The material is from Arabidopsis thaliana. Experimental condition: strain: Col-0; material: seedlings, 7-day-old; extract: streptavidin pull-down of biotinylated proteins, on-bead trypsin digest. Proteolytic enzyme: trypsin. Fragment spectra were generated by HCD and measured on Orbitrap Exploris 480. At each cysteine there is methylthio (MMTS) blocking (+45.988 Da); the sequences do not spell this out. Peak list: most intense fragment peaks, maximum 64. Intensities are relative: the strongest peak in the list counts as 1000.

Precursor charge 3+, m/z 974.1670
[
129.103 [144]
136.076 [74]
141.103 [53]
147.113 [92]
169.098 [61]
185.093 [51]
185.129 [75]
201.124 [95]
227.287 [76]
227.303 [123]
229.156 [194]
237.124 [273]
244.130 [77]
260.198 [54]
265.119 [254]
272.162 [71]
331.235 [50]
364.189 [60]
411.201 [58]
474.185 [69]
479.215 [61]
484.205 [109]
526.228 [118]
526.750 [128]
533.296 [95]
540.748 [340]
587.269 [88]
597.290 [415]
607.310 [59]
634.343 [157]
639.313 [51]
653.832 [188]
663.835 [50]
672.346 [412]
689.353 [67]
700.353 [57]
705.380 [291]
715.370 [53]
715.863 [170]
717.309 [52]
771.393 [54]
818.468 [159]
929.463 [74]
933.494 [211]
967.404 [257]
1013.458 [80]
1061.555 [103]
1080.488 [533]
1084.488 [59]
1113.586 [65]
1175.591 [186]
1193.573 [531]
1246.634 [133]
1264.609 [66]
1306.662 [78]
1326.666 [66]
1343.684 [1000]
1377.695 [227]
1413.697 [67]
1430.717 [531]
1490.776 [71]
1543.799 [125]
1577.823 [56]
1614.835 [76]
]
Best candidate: TYVDKPNCIILAISPANQDIATSDAIK
Estimated confidence: very strong, 99%
Modifications: only the fixed ones
Chemical formula: C127H210N32O42S2
Calculated mass: 2919.4722 Da
Mass error: +2.4 ppm
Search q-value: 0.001
Neutral mass: 2919.479 Da
Fragment ions:
147.113 y1
260.198 y2
331.235 y3
533.296 y5
634.343 y6
705.380 y7
818.468 y8
933.494 y9
1061.555 y10
1175.591 y11
1246.634 y12
1343.684 y13
672.346 y13^2+
1430.717 y14
715.863 y14^2+
1543.799 y15
1614.835 y16
265.119 b2
364.189 b3
479.215 b4
607.310 b5
967.404 b8
484.205 b8^2+
1080.488 b9
540.748 b9^2+
1193.573 b10
597.290 b10^2+
1306.662 b11
653.832 b11^2+
1377.695 b12
689.353 b12^2+
1490.776 b13
1577.823 b14
129.103 y1-H2O
1326.666 y13-NH3
663.835 y13-NH3^2+
1413.697 y14-NH3
237.124 a2
141.103 internal PA-CO
169.098 internal PA
185.093 internal SP
185.129 internal LA
201.124 internal IS
244.130 internal DK
272.162 internal AIS
411.201 internal PANQ
474.185 internal PNCI
526.228 internal PANQD
587.269 internal PNCII
639.313 internal PANQDI
700.353 internal PNCIIL
136.076 imm Y